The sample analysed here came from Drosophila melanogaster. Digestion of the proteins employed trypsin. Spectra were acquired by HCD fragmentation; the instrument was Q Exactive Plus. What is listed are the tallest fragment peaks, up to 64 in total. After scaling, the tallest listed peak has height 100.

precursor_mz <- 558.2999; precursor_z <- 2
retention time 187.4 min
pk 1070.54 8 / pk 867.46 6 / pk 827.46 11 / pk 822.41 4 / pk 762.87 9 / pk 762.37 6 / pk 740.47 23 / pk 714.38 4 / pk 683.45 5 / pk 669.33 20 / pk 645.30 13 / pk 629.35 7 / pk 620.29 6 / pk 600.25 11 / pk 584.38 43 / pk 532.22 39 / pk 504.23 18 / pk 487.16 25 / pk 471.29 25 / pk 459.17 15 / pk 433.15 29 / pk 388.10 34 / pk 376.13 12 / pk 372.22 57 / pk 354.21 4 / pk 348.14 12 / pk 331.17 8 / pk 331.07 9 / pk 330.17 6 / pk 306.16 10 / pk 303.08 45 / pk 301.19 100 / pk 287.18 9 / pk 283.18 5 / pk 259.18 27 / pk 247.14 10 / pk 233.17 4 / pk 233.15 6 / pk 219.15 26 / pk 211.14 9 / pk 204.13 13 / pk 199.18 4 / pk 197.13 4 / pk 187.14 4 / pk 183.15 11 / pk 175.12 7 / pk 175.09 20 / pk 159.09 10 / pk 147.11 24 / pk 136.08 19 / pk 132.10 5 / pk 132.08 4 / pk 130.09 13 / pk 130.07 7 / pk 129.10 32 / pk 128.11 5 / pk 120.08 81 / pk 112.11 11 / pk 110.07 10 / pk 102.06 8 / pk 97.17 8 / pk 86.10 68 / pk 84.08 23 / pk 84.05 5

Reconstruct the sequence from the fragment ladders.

The precursor ion at m/z 558.2999 carries charge 2+, so its neutral mass is 1114.585 Da.

Starting from water plus a proton (19.018), the y series reads from the C-terminus:
y1 147.11: +128.09 = K
y2 204.13: +57.02 = G
y3 301.19: +97.06 = P
y4 372.22: +71.03 = A
y5 471.29: +99.07 = V
y6 584.38: +113.09 = L/I
y7 683.45: +99.07 = V
y8 740.47: +57.02 = G
Spacing between the final y ion and MH+: 375.12 = a gap that could be C(+125.05) + F

b series, reading in from the N-terminus, initial value a proton (1.007):
b2 376.13: +375.12 = a gap that could be C(+125.05) + F
b3 433.15: +57.02 = G
b4 532.22: +99.07 = V
b5 645.30: +113.08 = L/I

These steps get as far as <375.12>GVLVAPGK, leaving the gaps open. Leu and Ile weigh the same, so both are written L.

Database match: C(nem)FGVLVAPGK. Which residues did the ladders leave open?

375.12 Da is C(nem)F, whose residues add up to 375.125.
Calculated mass 1114.585 Da; observed 1114.585 Da.

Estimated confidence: 99%
Peaks accounted for: {"84.08": "imm. K-NH3", "86.10": "imm. L/I", "120.08": "imm. F", "129.10": "y1-H2O", "130.09": "y1-NH3", "147.11": "y1", "204.13": "y2", "283.18": "y3-H2O", "301.19": "y3", "348.14": "a2", "354.21": "y4-H2O", "372.22": "y4", "376.13": "b2", "433.15": "b3", "471.29": "y5", "504.23": "a4", "532.22": "b4", "584.38": "y6", "645.30": "b5", "683.45": "y7", "740.47": "y8"}